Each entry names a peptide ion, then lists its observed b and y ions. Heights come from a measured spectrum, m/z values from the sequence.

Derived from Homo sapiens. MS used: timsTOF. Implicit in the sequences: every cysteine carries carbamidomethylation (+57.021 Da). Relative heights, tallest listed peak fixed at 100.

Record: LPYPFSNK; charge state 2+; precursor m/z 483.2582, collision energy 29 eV
211.144	26	b2
261.156	15	y2
348.188	18	y3
374.207	21	b3
471.260	14	b4
495.256	38	y4
592.309	98	y5
618.329	24	b5
705.361	17	b6
755.372	100	y6
852.425	28	y7

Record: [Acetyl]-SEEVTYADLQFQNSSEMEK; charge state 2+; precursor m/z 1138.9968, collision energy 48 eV
259.092	62	b2
276.155	36	y2
388.135	100	b3
407.196	73	y3
487.203	69	b4
536.238	55	y4
588.251	95	b5
623.271	50	y5
710.303	66	y6
751.314	26	b6
822.352	66	b7
824.345	67	y7
937.379	37	b8
952.404	28	y8
1050.463	48	b9
1099.472	65	y9
1227.531	40	y10
1325.590	60	b11
1340.615	31	y11
1455.642	38	y12
1526.679	61	y13
1689.742	29	y14

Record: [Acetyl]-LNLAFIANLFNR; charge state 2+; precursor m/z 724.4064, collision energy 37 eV
270.145	60	b2
289.162	7	y2
383.229	86	b3
436.230	18	y3
454.266	56	b4
549.314	18	y4
601.334	24	b5
663.357	38	y5
714.419	11	b6
734.394	93	y6
785.456	7	b7
847.478	78	y7
899.499	4	b8
994.547	100	y8
1012.583	9	b9
1065.584	67	y9
1178.668	23	y10
1292.711	4	y11

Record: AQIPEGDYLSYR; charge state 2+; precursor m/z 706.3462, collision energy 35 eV
200.103	20	b2
313.187	57	b3
410.240	20	b4
425.214	29	y3
596.304	35	b6
701.362	18	y5
816.389	27	y6
873.410	13	y7
874.394	27	b8
1002.453	35	y8
1099.505	100	y9
1212.589	22	y10
1237.573	29	b11

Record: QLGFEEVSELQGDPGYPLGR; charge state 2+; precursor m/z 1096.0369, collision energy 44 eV
442.277	100	y4
575.282	81	b5
605.341	70	y5
704.325	53	b6
759.415	100	y7
803.393	54	b7
874.442	38	y8
931.463	88	y9
1059.522	100	y10
1132.552	42	b10
1172.606	66	y11
1260.611	54	b11
1301.648	46	y12
1388.680	79	y13
1432.659	73	b13

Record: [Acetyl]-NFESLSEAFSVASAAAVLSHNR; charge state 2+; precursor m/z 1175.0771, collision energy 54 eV
289.162	70	y2
304.129	91	b2
426.221	75	y3
433.172	100	b3
513.253	77	y4
520.204	66	b4
626.337	28	y5
633.288	48	b5
720.320	83	b6
725.405	28	y6
796.442	59	y7
849.362	46	b7
867.480	41	y8
920.400	53	b8
938.517	23	y9
1025.549	75	y10
1067.468	48	b9
1096.586	57	y11
1154.500	40	b10
1282.686	44	y13
1429.755	43	y14
1500.792	32	y15
1553.712	32	b15

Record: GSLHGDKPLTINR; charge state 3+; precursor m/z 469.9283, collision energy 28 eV
252.150	19	y4 2+
258.145	28	b3
289.162	11	y2
348.177	34	b7 2+
357.219	48	y6 2+
395.204	19	b4
396.704	39	b8 2+
402.246	50	y3
421.266	21	y7 2+
452.225	21	b5
453.246	29	b9 2+
503.294	100	y4
503.769	33	b10 2+
507.291	79	y9 2+
567.252	21	b6
575.820	61	y10 2+
616.378	69	y5
617.333	14	b12 2+
695.347	86	b7
713.430	58	y6
792.400	26	b8
841.525	21	y7
905.484	16	b9
956.552	9	y8
1013.574	13	y9
1150.633	9	y10

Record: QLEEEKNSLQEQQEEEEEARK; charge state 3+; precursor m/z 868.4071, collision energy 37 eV
574.265	73	y9 2+
629.278	23	b5
638.294	100	y10 2+
702.815	48	y11 2+
728.849	36	b12 2+
761.379	30	y6
866.903	19	y14 2+
890.421	19	y7
958.448	37	b8
1115.485	40	b18 2+
1117.014	46	y18 2+
1147.523	15	y9
1181.536	22	y19 2+
1199.590	22	b10
1456.691	24	b12

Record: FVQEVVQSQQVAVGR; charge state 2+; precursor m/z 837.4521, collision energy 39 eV
232.140	29	y2
247.144	10	b2
331.209	16	y3
375.203	73	b3
402.246	21	y4
501.314	36	y5
504.245	100	b4
603.314	58	b5
629.373	62	y6
702.382	45	b6
757.432	16	y7
830.441	8	b7
844.464	87	y8
917.473	7	b8
972.522	47	y9
1045.531	4	b9
1071.591	84	y10
1170.659	13	y11
1173.590	27	b10
1272.658	14	b11
1299.702	21	y12
1343.695	9	b12
1427.760	9	y13
1442.764	6	b13

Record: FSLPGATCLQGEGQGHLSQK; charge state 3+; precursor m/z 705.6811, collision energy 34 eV
235.108	26	b2
348.192	31	b3
362.203	42	y3
445.245	22	b4
475.287	12	y4
520.760	39	y10 2+
612.346	30	y5
669.368	35	y6
721.346	29	y13 2+
771.870	41	y14 2+
797.426	48	y7
820.878	20	b16 2+
834.381	20	b8
835.899	10	y16 2+
854.448	13	y8
884.426	100	y17 2+
940.968	14	y18 2+
983.490	16	y9
984.484	35	y19 2+
1040.512	23	y10
1168.571	72	y11
1441.685	12	y13

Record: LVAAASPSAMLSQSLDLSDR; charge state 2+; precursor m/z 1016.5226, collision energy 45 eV
213.160	55	b2
290.146	71	y2
355.234	71	b4
377.178	79	y3
426.271	100	b5
490.262	67	y4
513.303	46	b6
605.289	50	y5
610.356	77	b7
697.388	65	b8
768.425	75	b9
805.405	68	y7
899.466	72	b10
933.464	31	y8
1012.550	72	b11
1020.496	53	y9
1099.582	70	b12
1133.580	21	y10
1264.620	39	y11
1314.672	84	b14
1422.689	28	y13
1427.756	29	b15
1519.742	25	y14
1655.867	61	b17